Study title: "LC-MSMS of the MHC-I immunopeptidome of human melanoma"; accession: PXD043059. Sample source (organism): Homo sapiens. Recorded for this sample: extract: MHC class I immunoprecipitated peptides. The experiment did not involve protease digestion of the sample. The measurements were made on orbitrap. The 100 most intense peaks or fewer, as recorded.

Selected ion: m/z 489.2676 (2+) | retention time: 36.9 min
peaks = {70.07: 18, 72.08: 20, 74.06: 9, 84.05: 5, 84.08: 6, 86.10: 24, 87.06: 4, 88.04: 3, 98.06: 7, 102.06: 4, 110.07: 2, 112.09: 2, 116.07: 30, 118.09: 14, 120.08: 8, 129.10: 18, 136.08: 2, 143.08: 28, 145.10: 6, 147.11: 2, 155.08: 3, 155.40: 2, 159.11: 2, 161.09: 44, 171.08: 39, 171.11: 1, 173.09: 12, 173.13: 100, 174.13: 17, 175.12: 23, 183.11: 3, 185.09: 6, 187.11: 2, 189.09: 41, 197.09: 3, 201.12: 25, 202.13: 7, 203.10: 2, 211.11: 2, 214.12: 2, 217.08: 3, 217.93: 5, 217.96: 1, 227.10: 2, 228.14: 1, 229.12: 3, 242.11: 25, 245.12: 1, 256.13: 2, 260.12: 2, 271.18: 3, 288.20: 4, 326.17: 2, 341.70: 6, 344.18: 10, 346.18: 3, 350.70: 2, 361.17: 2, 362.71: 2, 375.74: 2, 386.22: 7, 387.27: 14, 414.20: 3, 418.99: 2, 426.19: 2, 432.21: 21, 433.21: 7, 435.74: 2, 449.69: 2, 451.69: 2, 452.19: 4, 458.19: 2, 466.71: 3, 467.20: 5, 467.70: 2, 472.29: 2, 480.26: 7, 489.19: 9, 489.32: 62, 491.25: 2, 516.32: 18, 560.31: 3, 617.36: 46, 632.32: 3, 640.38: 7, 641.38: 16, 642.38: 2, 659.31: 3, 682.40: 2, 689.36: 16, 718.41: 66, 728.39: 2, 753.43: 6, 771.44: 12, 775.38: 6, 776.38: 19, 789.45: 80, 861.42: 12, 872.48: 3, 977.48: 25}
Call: STATTEVLR, 99%
PTMs: none | Error: +1.8 ppm | Share of listed intensity explained: 50% | Backbone bonds with an ion: 7 of 8 | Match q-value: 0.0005 | Protein: Methionine synthase reductase (MTRR, Q9UBK8) | Position in protein: 477-485 | Order not fixed by the main ion series: S1-T2
Explained peaks: 175.12 y1, 288.20 y2, 387.27 y3, 516.32 y4, 617.36 y5, 718.41 y6, 789.45 y7, 189.09 b2, 260.12 b3, 361.17 b4, 271.18 y2-NH3, 350.70 y6-H2O(2+), 771.44 y7-H2O, 386.22 y7-H2O(2+), 872.48 y8-H2O, 171.08 b2-H2O, 242.11 b3-H2O, 161.09 a2, 480.26 parent-H2O(2+), 145.10 internal-TA-CO, 155.08 internal-TA-H2O, 173.09 internal-TA, 185.09 internal-TT-H2O, 201.12 internal-EV-CO, 203.10 internal-TT, 211.11 internal-EV-H2O, 229.12 internal-EV, 72.08 imm(V), 74.06 imm(T), 84.05 imm(E-H2O), 86.10 imm(L/I), 102.06 imm(E), 112.09 imm(R-NH3), 202.13 internal-EV-CO 13C